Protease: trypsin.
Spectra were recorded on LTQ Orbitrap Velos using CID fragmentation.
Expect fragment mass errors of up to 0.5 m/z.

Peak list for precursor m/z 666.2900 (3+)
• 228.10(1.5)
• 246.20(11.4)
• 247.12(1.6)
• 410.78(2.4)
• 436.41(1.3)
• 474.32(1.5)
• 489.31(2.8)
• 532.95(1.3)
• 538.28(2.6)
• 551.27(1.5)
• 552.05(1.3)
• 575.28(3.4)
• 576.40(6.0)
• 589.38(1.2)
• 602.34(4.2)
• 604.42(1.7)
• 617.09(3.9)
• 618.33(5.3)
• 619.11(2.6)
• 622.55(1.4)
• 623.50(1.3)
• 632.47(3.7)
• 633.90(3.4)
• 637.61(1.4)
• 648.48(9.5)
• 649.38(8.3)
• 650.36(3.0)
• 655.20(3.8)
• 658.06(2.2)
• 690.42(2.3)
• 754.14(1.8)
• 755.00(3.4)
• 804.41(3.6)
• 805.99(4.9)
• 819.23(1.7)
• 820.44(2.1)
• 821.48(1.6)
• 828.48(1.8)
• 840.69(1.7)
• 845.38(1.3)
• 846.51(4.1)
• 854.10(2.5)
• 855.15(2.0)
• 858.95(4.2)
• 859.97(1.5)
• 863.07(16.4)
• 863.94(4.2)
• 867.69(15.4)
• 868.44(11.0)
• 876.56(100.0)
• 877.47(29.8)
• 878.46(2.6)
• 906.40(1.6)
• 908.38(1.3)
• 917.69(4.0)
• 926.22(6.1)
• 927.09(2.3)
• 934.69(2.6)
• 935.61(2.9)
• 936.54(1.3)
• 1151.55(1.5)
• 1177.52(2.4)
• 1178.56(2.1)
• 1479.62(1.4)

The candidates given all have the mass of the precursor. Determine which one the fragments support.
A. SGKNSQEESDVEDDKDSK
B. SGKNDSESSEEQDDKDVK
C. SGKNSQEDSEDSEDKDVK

The peptide is SGKNSQEDSEDSEDKDVK (C). A count of matched b and y ions gives 9 for A, 12 for B and 23 for C.

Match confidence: very strong
Interpreted peaks:
y2	246.20
y7^2	410.78
y4	489.31
y10^2	576.40
b6	602.34
y11^2	633.90
b14^2	755.00
y14^2	805.99
y7	820.44
b8	846.51
y15^2	863.07
b16-18^2	867.69
b16^2	876.56
b17^2	926.22
y8	935.61
y8 isotope	936.54
y10	1151.55
b11	1177.52
b11 isotope	1178.56